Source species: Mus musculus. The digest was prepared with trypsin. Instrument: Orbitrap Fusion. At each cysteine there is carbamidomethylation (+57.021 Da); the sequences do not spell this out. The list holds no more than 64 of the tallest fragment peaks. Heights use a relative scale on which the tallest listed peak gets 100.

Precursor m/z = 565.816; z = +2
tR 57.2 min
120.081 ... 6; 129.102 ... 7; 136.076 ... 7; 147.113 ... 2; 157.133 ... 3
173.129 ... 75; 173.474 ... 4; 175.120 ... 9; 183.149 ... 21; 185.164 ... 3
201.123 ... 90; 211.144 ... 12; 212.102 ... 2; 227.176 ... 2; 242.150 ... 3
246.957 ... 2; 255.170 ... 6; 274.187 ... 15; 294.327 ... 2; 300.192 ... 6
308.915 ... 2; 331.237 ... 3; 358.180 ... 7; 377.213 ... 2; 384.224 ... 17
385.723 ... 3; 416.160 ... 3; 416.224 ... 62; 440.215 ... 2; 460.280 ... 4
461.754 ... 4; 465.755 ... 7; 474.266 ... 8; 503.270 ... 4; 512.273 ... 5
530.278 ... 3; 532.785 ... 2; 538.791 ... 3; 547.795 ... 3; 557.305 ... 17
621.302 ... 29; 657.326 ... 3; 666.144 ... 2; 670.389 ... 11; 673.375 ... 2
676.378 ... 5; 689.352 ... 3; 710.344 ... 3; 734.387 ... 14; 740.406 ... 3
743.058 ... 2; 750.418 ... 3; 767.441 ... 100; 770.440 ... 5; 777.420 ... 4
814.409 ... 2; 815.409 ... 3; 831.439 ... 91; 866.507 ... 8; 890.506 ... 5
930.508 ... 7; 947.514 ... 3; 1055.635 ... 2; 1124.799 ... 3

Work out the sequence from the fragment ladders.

The 2+ precursor at m/z 565.816 corresponds to a neutral mass of 1129.617 Da.

y-ion ladder, read starting at the C-terminus, from H2O plus a proton (19.018):
y1 175.120: +156.102 = R
y2 274.187: +99.067 = V
y4 474.266: +200.079 = a mass that would fit A + E
y5 621.302: +147.036 = M(+15.99)
y6 734.387: +113.085 = L/I
y7 831.439: +97.052 = P
y8 930.508: +99.069 = V
Subtracting the last y ion from MH+: 200.12 = a mass that would fit L/I + S, or T + V

For the b series, read from the N-terminus and start from a proton (1.007):
b2 201.123: +200.116 = a mass that would fit L/I + S, or T + V
b3 300.192: +99.069 = V

From these steps alone: {200.116}VPLM(+15.99){200.079}VR. L is written for L/I.

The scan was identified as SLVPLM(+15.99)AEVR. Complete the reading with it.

SL weighs 200.116, for the gap of 200.116.
AE weighs 200.080, for the gap of 200.079.
Its calculated mass is 1129.617 Da, and the precursor gives 1129.617.

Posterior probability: 99%
Annotation: 175.120 is y1; 274.187 is y2; 474.266 is y4; 621.302 is y5; 734.387 is y6; 831.439 is y7; 416.224 is y7^2+; 930.508 is y8; 465.755 is y8^2+; 201.123 is b2; 300.192 is b3; 670.389 is y6-CH4SO; 767.441 is y7-CH4SO; 814.409 is y7-NH3; 384.224 is y7-CH4SO^2+; 866.507 is y8-CH4SO; 173.129 is a2; 557.305 is p-NH3^2+; 183.149 is int(PL-CO); 211.144 is int(PL); 358.180 is int(PLM(+15.99)); 657.326 is int(PLM(+15.99)AEV)